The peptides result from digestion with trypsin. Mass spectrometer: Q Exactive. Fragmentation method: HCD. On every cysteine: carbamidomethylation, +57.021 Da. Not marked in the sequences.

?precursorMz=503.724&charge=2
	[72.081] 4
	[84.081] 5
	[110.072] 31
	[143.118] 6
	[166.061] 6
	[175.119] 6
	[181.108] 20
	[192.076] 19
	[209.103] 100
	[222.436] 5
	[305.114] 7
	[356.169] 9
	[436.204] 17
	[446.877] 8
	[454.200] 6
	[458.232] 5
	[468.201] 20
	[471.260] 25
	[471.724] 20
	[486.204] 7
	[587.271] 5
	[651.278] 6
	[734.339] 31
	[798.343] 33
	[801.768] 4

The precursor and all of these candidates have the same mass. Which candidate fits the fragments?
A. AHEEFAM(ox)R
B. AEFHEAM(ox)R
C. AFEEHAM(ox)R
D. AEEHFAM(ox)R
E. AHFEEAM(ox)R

E, peptide AHFEEAM(ox)R.

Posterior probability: 98%
Fragment matches: {"209.103": "b2", "798.343": "y6", "110.072": "immonium H", "181.108": "a2", "471.724": "parent-CH4SO++", "468.201": "y7++", "436.204": "y7-CH4SO++", "356.169": "b3", "175.119": "y1", "651.278": "y5", "458.232": "y4-CH4SO"}